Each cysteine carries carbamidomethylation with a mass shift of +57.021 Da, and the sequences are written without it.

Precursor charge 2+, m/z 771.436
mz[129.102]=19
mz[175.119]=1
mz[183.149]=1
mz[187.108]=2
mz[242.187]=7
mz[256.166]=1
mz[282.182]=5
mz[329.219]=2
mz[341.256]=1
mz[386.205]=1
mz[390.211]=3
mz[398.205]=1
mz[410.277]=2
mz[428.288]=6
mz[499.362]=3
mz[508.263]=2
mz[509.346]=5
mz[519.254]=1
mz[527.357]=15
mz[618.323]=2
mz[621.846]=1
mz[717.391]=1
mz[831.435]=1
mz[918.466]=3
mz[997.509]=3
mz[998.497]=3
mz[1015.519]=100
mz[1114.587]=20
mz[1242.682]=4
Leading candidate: no peptide assigned

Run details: Organism: Borreliella burgdorferi. Proteome resource for common Borrelia burgdorferi isolates, built from total proteome, secretome and membrane proteome datasets of laboratory and infective isolates grown under different conditions. These runs cover B31 in stationary phase, surface-biotinylated membrane proteome of B31-5A4, and a high pH fractionated total proteome of B31-5A4.